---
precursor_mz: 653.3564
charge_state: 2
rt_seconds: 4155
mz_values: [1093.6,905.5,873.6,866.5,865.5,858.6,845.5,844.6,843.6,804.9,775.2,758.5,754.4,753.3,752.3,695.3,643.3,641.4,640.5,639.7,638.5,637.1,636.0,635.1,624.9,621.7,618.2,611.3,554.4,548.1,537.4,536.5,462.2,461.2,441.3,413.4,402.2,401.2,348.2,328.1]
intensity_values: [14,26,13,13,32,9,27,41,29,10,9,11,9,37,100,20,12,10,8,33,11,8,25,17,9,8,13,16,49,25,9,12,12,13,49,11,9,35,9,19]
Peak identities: [(401.2, "y3"), (548.1, "y4"), (695.3, "y5"), (348.2, "y5(2+)"), (752.3, "y6"), (865.5, "y7"), (1093.6, "y9"), (328.1, "b3"), (441.3, "b4"), (554.4, "b5"), (611.3, "b6"), (758.5, "b7"), (905.5, "b8"), (413.4, "a4"), (402.2, "y3 13C"), (753.3, "y6 13C"), (866.5, "y7 13C")]
Possible identities: {"VIDLIGFM(ox)PER": 0.99}
Modifications: oxidation on M8
Matched intensity: 58%
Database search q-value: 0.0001
Measured neutral mass: 1304.698 Da

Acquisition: The sample: organism: Azotobacter chroococcum; strain: NCIMB 8003; material: cells. Proteolytic enzyme: trypsin. Acquisition details: instrument Orbitrap Fusion, fragmentation CID. MS2 resolution: low (0.5 m/z tolerance).